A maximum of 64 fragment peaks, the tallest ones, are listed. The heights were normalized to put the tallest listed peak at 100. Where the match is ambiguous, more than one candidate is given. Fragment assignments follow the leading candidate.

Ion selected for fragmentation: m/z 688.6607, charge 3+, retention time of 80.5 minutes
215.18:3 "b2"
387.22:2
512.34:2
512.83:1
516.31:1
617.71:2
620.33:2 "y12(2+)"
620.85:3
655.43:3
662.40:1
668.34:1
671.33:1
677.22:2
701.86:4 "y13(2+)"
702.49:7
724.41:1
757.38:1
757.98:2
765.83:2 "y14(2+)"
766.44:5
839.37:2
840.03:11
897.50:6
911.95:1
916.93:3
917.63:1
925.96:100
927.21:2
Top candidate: TLGDFQYTDGGVDHGINVR
Conf.: strong
Could also be: nothing close
Mass error: -5.1 ppm | Intensity explained: 6% | Bonds covered: 4 of 18 | Measured neutral mass: 2062.960 Da | Stretches of unproven order: T1-L2, G3-F5, T8-R19

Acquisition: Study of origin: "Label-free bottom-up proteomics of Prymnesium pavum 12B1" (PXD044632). The sample comes from Prymnesium parvum. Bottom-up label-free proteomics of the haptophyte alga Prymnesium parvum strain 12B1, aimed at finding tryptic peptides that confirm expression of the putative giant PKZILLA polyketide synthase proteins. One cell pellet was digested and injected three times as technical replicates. Conditions of this sample: strain: 12B1; material: lyophilized cell pellet; extract: tryptic peptides (urea/SDS lysate). Proteins were subjected to digestion with trypsin. Spectra from Orbitrap Fusion, fragmentation method CID. MS2 resolution: low (0.5 m/z tolerance).